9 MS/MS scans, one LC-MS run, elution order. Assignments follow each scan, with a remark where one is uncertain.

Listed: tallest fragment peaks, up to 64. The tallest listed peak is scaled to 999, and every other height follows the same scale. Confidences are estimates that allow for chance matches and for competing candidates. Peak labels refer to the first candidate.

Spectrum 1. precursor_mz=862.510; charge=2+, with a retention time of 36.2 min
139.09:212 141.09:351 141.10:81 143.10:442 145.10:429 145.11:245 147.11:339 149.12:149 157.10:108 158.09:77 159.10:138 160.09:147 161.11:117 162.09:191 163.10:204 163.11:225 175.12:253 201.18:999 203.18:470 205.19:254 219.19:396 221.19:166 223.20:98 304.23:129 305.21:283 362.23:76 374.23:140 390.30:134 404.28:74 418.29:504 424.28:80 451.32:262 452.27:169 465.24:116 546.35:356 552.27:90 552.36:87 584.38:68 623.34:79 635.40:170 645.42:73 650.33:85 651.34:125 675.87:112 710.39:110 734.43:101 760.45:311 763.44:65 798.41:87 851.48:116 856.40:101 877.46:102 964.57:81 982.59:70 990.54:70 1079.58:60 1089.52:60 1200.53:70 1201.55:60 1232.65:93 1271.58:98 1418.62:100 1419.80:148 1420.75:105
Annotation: 390.30 [a_1] | 418.29 [b_1] | 451.32 [y_1] | 546.35 [b_2] | 552.36 [y_2] | 645.42 [b_3] | 760.45 [b_4] | 851.48 [y_6] | 964.57 [y_7]
Peptide call: [+304.2054]-IQVDIGGGQTK[+304.2054]
Conf.: firm, 99%
Formula: C61[13C]14H130N20[15N]2O23
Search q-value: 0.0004
Residues whose order the peaks leave open: G6-Q9

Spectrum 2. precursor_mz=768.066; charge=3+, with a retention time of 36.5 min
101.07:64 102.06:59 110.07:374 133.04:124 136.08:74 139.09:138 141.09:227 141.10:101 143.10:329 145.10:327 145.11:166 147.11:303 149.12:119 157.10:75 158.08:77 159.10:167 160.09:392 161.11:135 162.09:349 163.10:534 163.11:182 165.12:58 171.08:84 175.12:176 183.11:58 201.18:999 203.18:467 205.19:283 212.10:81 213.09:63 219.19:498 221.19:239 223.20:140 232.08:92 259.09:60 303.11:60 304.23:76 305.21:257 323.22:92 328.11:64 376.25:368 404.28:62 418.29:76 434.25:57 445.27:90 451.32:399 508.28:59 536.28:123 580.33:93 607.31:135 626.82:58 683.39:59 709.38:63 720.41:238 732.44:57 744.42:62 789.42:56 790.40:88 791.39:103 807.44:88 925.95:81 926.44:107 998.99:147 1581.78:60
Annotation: 102.06 [imm(E)] | 133.04 [imm(C(cam))] | 376.25 [b_1] | 451.32 [y_1] | 508.28 [a_2] | 536.28 [b_2] | 607.31 [b_3] | 626.82 [y_8++] | 720.41 [b_4] | 789.42 [b_5-H2O] | 791.39 [b_11++] | 807.44 [b_5] | 925.95 [b_14++] | 1581.78 [b_11]
Peptide call: [+304.2054]-AC[+57.0215]ALSIEESC[+57.0215]RPGDK[+304.2054] at M+1
Conf.: firm, 99%
Formula: C81[13C]14H161N27[15N]2O32S2
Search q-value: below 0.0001
Residues whose order the peaks leave open: I6-E7, E8-R11, P12-D14

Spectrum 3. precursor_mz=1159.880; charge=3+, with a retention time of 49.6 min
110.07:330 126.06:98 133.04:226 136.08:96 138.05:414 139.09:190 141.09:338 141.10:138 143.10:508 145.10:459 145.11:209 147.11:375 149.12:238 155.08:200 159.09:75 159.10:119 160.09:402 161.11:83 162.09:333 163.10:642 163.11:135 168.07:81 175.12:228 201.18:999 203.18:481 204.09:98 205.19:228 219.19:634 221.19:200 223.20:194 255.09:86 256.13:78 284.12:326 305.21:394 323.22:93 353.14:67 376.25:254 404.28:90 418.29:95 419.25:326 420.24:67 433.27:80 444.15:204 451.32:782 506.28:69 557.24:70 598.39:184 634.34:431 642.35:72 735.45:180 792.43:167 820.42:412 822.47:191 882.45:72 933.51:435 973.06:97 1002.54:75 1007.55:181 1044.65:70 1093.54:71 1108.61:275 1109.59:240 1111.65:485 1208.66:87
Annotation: 110.07 [imm(H)] | 133.04 [imm(C(cam))] | 159.09 [imm(W)] | 284.12 [internal PGE] | 419.25 [b_1] | 444.15 [internal EC[+57.0215]PG] | 451.32 [y_1] | 506.28 [b_2] | 557.24 [internal PGEC[+57.0215]L] | 598.39 [y_2] | 634.34 [b_3] | 735.45 [y_3] | 792.43 [a_4] | 820.42 [b_4] | 822.47 [y_4] | 882.45 [y_13++] | 933.51 [b_5] | 1007.55 [y_6] | 1093.54 [b_6] | 1108.61 [y_7]
Peptide call: [+304.2054]-NSQWIC[+57.0215]SNEEC[+57.0215]PGEC[+57.0215]LVTGQSHFK[+304.2054] at M+2
Conf.: good, 95%
Other contenders: [+304.2054]-NSQWIC[+57.0215]SN[+0.9840]EEC[+57.0215]PGEC[+57.0215]LVTGQSHFK[+304.2054] at M+1, speculative, 5%
Formula: C133[13C]14H227N41[15N]2O48S3
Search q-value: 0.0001
Residues whose order the peaks leave open: S7-C11, P12-V17, G19-Q20

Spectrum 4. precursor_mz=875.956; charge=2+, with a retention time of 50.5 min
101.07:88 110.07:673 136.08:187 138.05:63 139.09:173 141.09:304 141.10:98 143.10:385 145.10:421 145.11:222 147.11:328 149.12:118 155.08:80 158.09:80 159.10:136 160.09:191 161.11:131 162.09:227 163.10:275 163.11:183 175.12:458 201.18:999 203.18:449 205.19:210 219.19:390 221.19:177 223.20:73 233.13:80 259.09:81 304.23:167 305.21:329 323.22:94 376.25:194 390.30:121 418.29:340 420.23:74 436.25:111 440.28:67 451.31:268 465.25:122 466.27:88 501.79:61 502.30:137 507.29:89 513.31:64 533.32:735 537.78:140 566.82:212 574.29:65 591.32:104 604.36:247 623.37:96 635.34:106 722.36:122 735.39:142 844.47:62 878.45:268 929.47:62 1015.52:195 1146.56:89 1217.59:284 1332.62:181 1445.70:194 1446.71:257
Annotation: 110.07 [imm(H)] | 136.08 [imm(Y)] | 158.09 [y_1-NH3] | 175.12 [y_1] | 390.30 [a_1] | 418.29 [b_1] | 465.25 [b_6++] | 533.32 [b_2] | 574.29 [y_5-NH3] | 591.32 [y_5] | 604.36 [b_3] | 722.36 [y_6] | 735.39 [b_4] | 878.45 [y_8] | 929.47 [b_6] | 1015.52 [y_9] | 1146.56 [y_10] | 1217.59 [y_11] | 1332.62 [y_12]
Peptide call: [+304.2054]-IDAMHGVMGPYVR at M+1
Conf.: firm, 99%
Formula: C70[13C]7H124N21[15N]O20S2
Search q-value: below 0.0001
Residues whose order the peaks leave open: G9-V12

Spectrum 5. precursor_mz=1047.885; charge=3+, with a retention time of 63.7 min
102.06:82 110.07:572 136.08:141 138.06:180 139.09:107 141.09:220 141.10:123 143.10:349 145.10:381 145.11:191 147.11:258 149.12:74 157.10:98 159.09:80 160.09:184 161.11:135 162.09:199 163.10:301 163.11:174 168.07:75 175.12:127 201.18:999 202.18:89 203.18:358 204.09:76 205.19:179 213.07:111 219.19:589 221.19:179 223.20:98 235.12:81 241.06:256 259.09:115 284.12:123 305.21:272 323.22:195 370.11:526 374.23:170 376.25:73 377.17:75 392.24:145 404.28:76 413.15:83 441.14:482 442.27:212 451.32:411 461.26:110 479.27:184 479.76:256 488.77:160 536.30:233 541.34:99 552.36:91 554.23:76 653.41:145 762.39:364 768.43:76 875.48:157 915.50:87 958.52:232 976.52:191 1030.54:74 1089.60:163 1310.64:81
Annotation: 110.07 [imm(H)] | 284.12 [internal PAD] | 305.21 [intact tag] | 392.24 [b_1] | 451.32 [y_1] | 461.26 [b_2-H2O] | 479.27 [b_2] | 552.36 [y_2] | 653.41 [y_3] | 762.39 [b_5] | 768.43 [y_4] | 875.48 [b_6] | 915.50 [y_5] | 958.52 [b_7-H2O] | 976.52 [b_7] | 1089.60 [b_8] | 1310.64 [y_9]
Peptide call: [+304.2054]-SSPADITILLDGSASVGSHNFDTTK[+304.2054]
Conf.: firm, 99%
Formula: C122[13C]14H221N35[15N]2O47
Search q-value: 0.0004
Residues whose order the peaks leave open: P3-D5, L9-V16, G17-N20

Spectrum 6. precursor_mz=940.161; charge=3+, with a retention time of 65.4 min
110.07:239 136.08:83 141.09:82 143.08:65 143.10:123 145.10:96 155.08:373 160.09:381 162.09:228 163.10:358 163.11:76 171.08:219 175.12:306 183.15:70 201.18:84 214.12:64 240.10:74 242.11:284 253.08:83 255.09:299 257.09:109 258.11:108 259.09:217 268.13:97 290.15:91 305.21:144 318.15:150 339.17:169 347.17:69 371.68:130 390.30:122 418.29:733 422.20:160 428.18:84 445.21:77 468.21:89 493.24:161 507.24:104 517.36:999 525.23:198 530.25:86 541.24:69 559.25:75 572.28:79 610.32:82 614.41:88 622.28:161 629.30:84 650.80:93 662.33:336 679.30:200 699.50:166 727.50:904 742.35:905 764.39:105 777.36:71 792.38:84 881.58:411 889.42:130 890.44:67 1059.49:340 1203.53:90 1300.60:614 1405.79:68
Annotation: 143.08 [internal P[+15.9949]G-CO] | 155.08 [internal PG] | 171.08 [internal P[+15.9949]G] | 175.12 [y_1] | 240.10 [internal GAE-H2O] | 242.11 [internal P[+15.9949]GA] | 258.11 [internal GAE] | 268.13 [internal GPP[+15.9949]] | 290.15 [y_2] | 305.21 [intact tag] | 318.15 [internal P[+15.9949]GF] | 339.17 [internal PP[+15.9949]GA] | 347.17 [y_3] | 371.68 [y_7++] | 390.30 [a_1] | 418.29 [b_1] | 422.20 [internal PGPP[+15.9949]G] | 428.18 [internal P[+15.9949]GAEG] | 445.21 [y_8++] | 468.21 [internal PP[+15.9949]GAE] | 493.24 [internal PGPP[+15.9949]GA] | 517.36 [b_2] | 525.23 [internal PP[+15.9949]GAEG] | 530.25 [y_10++] | 559.25 [internal PGSP[+15.9949]GF] | 572.28 [y_5] | 614.41 [b_3] | 629.30 [y_6] | 650.80 [y_13++] | 699.50 [a_4] | 727.50 [b_4] | 742.35 [y_7] | 881.58 [b_6] | 889.42 [y_8] | 1059.49 [y_10] | 1203.53 [y_12] | 1300.60 [y_13] | 1405.79 [b_12]
Peptide call: [+304.2054]-IVPLPGPP[+15.9949]GAEGLPGSP[+15.9949]GFP[+15.9949]GPQGDR
Conf.: fair, 70%

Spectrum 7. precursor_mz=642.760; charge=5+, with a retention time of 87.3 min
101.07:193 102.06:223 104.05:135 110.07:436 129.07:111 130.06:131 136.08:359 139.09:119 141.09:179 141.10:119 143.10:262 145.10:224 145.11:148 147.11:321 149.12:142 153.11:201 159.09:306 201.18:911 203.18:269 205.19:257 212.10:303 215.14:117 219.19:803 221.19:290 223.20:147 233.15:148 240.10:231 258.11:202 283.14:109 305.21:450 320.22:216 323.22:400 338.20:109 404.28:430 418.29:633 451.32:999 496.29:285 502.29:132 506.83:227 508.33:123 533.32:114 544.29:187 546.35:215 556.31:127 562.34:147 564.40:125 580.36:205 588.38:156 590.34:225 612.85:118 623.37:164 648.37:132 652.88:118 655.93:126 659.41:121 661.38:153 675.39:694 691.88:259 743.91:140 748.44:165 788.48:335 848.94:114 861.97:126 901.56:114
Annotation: 101.07 [imm(Q)] | 102.06 [imm(E)] | 136.08 [imm(Y)] | 305.21 [intact tag] | 418.29 [b_1] | 451.32 [y_1] | 506.83 [y_3++] | 546.35 [b_2] | 562.34 [y_2-H2O] | 580.36 [y_2] | 652.88 [y_5++] | 675.39 [b_3] | 788.48 [b_4] | 861.97 [y_9++] | 901.56 [b_5]
Peptide call: [+304.2054]-IQEIIEQLDVTTSEYEK[+304.2054]EK[+304.2054] at M+2
Conf.: good, 95%
Formula: C121[13C]21H235N32[15N]3O47
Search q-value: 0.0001
Residues whose order the peaks leave open: E6-V10, T11-E14, Y15-E16

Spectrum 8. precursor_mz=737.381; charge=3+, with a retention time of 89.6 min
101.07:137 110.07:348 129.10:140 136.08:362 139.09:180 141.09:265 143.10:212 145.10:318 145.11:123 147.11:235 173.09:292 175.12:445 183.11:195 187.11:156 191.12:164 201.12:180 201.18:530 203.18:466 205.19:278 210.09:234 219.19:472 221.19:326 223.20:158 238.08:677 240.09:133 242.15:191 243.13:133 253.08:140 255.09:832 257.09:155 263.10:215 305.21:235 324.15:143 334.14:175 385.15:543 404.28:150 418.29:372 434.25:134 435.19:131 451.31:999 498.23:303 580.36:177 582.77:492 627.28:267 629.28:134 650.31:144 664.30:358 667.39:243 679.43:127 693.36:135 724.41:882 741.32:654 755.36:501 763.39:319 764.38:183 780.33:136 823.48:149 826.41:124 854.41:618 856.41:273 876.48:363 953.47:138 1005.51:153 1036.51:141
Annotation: 175.12 [y_1] | 434.25 [b_1] | 763.39 [b_5] | 780.33 [y_7] | 876.48 [b_6]
Peptide call: [+304.2054]-EGASNLVIDLIMNASSDR at M+1
Conf.: speculative, 35%

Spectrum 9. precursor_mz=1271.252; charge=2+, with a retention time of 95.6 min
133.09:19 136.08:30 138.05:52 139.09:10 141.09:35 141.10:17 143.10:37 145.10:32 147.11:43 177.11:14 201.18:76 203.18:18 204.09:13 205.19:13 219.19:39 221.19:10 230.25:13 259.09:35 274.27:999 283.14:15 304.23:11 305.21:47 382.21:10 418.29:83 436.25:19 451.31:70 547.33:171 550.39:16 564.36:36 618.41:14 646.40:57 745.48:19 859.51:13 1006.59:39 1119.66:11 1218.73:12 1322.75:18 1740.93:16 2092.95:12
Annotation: 136.08 [imm(Y)] | 283.14 [internal PNA] | 305.21 [intact tag] | 418.29 [b_1] | 451.31 [y_1] | 547.33 [b_2] | 550.39 [y_2] | 618.41 [a_3] | 646.40 [b_3] | 745.48 [b_4] | 859.51 [b_5] | 1006.59 [b_6] | 1119.66 [b_7] | 1218.73 [b_8] | 1322.75 [y_9]
Peptide call: [+304.2054]-IEVVNFLVPNAVYDIVK[+304.2054] at M+1
Conf.: firm, 99%
Formula: C106[13C]14H194N26[15N]2O31
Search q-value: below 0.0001
Residues whose order the peaks leave open: P9-I15

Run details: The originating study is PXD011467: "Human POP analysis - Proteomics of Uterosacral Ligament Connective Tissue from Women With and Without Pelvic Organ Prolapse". The biological source of the sample is Homo sapiens. The study looks for proteins that differ in uterosacral ligament connective tissue between women with pelvic organ prolapse and control women. Tissue from four prolapse patients and four controls was labelled with iTRAQ, and the labelled samples were pooled and analysed together; candidates were checked by western blot. Recorded for this sample: material: uterosacral ligament connective tissue. The peptides come from proteins digested with trypsin. The peptides were measured on Q Exactive.